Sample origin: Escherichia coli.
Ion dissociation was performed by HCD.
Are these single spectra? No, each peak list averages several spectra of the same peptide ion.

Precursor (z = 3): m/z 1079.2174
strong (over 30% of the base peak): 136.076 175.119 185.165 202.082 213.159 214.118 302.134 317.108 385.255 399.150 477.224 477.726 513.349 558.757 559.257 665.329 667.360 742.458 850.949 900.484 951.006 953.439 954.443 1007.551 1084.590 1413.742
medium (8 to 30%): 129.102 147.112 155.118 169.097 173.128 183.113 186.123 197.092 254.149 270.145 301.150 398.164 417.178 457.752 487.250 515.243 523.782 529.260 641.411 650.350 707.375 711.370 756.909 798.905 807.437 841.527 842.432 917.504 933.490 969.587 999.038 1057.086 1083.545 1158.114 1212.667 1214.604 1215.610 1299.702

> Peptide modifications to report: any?
Yes. Reportable: oxidation on M1.

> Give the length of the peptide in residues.
It has 28 residues.

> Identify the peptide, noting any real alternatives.
M(+15.99)FEQRVNSDVLTVSTVNSQDQVTQKPLR, probability 99%

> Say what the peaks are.
175.12: y1
385.26: y3
513.35: y4
641.41: y5
742.46: y6
841.53: y7
969.59: y8
1212.67: y10
1299.70: y11
650.35: y11++
1413.74: y12
707.38: y12++
756.91: y13++
807.44: y14++
850.95: y15++
900.48: y16++
951.01: y17++
1007.55: y18++
1057.09: y19++
1158.11: y21++
842.43: y15-NH3++
999.04: y18-NH3++
301.15: internal-VNS
302.13: internal-SDV
317.11: internal-NSD

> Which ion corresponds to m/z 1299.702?
For m/z 1299.702, the assignment is y11: the last 11 residues (SQDQVTQKPLR), charge 1+.